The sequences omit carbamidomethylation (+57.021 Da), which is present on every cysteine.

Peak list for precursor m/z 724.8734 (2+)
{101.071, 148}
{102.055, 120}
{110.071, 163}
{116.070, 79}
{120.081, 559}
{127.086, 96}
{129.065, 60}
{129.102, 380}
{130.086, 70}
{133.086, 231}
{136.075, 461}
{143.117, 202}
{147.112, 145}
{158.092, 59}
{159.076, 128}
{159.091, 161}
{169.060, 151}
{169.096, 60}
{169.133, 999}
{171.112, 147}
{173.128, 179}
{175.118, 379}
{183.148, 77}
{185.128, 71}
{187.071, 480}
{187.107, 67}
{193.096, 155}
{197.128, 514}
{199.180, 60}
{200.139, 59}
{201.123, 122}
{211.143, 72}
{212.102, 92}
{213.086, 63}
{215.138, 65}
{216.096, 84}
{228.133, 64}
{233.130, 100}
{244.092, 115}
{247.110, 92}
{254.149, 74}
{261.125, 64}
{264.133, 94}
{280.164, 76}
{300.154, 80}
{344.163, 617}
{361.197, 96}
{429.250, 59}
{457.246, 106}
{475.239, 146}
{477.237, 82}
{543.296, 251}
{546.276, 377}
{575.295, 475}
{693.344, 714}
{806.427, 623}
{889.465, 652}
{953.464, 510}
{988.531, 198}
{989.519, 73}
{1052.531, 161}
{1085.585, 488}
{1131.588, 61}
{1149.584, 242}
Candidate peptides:
1. EGLPVM(+15.99)IFANWR - 0.99
Mods: oxidation on M6
Formula: C67H101N17O17S
Calculated mass: 1447.7282 Da
Error: +2.8 ppm
Matched intensity: 74%
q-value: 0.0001
Protein match: Acetyl-coa carboxylase (ACC1, B7G7S4)
Measured neutral mass: 1447.732 Da
Order not shown by the fragments: E1-G2
Ion assignments:
175.12 → y1
361.20 → y2
475.24 → y3
546.28 → y4
693.34 → y5
806.43 → y6
953.46 → y7
477.24 → y7^2
1052.53 → y8
1149.58 → y9
575.30 → y9^2
187.07 → b2
300.15 → b3
158.09 → y1-17
889.47 → y7-64
988.53 → y8-64
1085.59 → y9-64
543.30 → y9-64^2
169.06 → b2-18
102.06 → a1
159.08 → a2
143.12 → int(GL-28)
169.13 → int(PV-28)
171.11 → int(GL)
183.15 → int(LP-28)
197.13 → int(PV)
211.14 → int(LP)
233.13 → int(M(+15.99)I-28)
247.11 → int(VM(+15.99))
261.13 → int(M(+15.99)I)
344.16 → int(PVM(+15.99))
457.25 → int(LPVM(+15.99))
120.08 → Imm-F
159.09 → Imm-W

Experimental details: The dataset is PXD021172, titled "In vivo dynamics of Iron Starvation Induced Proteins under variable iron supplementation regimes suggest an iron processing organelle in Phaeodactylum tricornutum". The sample originates from Phaeodactylum tricornutum. For digestion, trypsin was used. MS used: Q Exactive Plus.